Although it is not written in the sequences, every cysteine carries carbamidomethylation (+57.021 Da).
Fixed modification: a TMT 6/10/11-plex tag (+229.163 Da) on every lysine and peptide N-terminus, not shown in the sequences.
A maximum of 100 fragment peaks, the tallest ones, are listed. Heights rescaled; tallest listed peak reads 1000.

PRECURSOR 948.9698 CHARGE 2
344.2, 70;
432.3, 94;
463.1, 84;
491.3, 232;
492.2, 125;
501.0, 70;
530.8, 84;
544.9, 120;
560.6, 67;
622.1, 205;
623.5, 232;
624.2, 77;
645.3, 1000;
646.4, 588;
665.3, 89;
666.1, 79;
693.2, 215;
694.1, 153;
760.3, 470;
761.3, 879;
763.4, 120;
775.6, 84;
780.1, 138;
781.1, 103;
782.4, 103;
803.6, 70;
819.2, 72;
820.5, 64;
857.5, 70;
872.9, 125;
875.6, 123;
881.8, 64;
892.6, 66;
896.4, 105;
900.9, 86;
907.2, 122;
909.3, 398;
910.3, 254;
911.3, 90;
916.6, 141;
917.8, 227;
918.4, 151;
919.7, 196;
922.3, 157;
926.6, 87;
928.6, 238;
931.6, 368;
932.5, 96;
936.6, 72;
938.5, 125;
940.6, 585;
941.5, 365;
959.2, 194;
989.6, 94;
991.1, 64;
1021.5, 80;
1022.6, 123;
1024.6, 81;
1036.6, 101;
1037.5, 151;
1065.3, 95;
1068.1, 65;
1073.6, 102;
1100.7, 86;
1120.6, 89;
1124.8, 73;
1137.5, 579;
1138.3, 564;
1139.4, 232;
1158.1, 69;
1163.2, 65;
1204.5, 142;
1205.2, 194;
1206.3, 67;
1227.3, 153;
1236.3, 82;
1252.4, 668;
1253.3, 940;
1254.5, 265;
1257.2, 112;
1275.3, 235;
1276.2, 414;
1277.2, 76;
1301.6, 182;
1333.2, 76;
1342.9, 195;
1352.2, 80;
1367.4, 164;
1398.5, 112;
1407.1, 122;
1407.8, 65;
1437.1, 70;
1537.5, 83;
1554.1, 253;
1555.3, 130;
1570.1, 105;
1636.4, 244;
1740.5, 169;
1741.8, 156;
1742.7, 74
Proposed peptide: NFMASELDDNVGLSR (high)
Modifications: only the fixed ones
Chemical formula: C77[13C]4H130N21[15N]O28S
Error: +0.0 ppm
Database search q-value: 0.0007
Assignments:
344.2 b(1)
432.3 y(4)
463.1 a(2)
491.3 b(2)
622.1 b(3)
645.3 y(6)
665.3 a(4)
693.2 b(4)
760.3 y(7)
763.4 b(5)-NH3
780.1 b(5)
909.3 b(6)
910.3 b(6) isotope
1022.6 b(7)
1137.5 b(8)
1204.5 y(11)
1252.4 b(9)
1275.3 y(12)

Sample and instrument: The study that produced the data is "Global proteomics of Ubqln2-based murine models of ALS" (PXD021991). The study's record names Homo sapiens and Mus musculus. Sample details: material: hippocampus; tmt channels: Ubqln2 knockout and wild type littermates mixed; method: TMT10-plex SPS-MS3, Orbitrap Fusion; fraction: 3. The digestion used trypsin. MS/MS fragmentation: CID. Expect fragment mass errors of up to 0.5 m/z.